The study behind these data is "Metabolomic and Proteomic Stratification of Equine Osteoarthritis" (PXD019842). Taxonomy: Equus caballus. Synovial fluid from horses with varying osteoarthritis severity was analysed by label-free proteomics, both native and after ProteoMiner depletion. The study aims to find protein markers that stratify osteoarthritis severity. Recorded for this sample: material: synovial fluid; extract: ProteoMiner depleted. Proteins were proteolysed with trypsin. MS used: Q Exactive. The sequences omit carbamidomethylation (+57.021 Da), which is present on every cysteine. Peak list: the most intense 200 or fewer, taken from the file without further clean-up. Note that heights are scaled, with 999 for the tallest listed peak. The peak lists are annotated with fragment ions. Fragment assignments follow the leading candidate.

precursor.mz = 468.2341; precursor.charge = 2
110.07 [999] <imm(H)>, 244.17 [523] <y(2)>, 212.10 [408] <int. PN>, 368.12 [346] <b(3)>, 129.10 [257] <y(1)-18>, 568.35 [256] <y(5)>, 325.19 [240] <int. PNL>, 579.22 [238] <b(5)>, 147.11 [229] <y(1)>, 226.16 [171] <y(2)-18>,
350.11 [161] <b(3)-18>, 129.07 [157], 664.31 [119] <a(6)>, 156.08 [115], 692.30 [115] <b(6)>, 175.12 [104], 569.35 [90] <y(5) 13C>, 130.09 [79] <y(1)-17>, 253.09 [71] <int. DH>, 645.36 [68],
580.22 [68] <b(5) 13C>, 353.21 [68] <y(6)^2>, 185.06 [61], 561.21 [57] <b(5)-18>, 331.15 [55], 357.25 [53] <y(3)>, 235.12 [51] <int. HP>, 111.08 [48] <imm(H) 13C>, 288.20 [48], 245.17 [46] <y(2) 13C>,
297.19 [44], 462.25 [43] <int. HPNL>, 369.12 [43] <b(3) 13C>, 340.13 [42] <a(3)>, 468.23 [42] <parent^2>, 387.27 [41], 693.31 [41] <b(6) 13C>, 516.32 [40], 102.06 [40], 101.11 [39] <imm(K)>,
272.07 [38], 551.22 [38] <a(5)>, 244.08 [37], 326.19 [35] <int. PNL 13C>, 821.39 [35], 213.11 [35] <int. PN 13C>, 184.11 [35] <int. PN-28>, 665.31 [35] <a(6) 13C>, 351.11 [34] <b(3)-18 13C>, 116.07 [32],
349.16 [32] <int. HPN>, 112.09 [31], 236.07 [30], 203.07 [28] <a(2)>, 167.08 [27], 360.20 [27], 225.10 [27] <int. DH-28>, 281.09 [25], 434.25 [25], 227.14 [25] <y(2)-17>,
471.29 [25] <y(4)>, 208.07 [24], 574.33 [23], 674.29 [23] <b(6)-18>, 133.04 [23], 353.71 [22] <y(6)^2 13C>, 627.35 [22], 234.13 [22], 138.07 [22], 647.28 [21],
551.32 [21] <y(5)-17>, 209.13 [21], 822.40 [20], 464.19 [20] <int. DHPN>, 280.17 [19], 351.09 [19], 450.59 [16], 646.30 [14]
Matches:
* DDHPNLPK, probability 99%
Mods: none
Intensity explained: 80%
Bond coverage: 6 of 7
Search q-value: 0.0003
Measured neutral mass: 934.454 Da
Order not fixed by the main ion series: none